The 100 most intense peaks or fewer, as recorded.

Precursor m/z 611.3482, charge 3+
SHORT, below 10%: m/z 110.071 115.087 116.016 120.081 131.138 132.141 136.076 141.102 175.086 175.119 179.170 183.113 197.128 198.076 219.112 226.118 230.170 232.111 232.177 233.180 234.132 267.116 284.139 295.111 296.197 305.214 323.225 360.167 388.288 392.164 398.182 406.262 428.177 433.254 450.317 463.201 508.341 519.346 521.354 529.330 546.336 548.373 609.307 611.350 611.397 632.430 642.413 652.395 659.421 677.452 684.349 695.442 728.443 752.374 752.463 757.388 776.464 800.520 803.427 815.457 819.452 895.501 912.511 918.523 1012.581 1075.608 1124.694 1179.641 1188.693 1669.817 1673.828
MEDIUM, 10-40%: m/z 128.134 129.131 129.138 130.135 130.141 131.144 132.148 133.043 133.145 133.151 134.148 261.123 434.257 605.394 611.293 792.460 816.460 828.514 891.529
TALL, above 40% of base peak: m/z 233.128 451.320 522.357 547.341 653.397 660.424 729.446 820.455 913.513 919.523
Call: [+304.2071]-ELIC[+57.0215]VPYMAK[+304.2071] (possible, 50%); alternatively [+304.2071]-EIIC[+57.0215]VPYMAK[+304.2071] (possible, 50%)
Mass alone cannot separate the I and L versions.
Neutral mass: 1831.023 Da
Assigned peaks, assuming the first:
m/z 128.13: reporter
m/z 129.13: reporter
m/z 129.14: reporter
m/z 130.14: reporter
m/z 130.14: reporter
m/z 131.14: reporter
m/z 131.14: reporter
m/z 132.14: reporter
m/z 132.15: reporter
m/z 133.04: imm(C(cam))
m/z 133.15: reporter
m/z 133.15: reporter
m/z 134.15: reporter
m/z 136.08: imm(Y)
m/z 197.13: int. VP
m/z 233.13: int. PY-28
m/z 234.13: int. PY-28 isotope
m/z 261.12: int. PY
m/z 267.12: int. YM-28
m/z 295.11: int. YM
m/z 305.21: tag ion
m/z 392.16: int. PYM
m/z 406.26: a1
m/z 434.26: b1
m/z 451.32: y1
m/z 463.20: int. PYMA
m/z 519.35: a2
m/z 522.36: y2
m/z 529.33: b2-18
m/z 547.34: b2
m/z 611.35: p^3+
m/z 632.43: a3
m/z 642.41: b3-18
m/z 653.40: y3
m/z 660.42: b3
m/z 792.46: a4
m/z 816.46: y4
m/z 820.46: b4
m/z 891.53: a5
m/z 913.51: y5
m/z 919.52: b5
m/z 1012.58: y6
m/z 1179.64: b7

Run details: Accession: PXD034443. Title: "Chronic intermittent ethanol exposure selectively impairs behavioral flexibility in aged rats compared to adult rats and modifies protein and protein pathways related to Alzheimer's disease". The biological material was derived from Rattus norvegicus. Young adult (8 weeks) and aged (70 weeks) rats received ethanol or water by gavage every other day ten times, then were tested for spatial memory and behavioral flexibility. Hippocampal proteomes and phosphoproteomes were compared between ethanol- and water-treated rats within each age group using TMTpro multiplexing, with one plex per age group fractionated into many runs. Recorded for this sample: material: hippocampus; time: aged (70 weeks old at start); tmt mix: ethanol gavage and water gavage rats; fraction: 11. enzyme=trypsin. The data come from Q Exactive HF.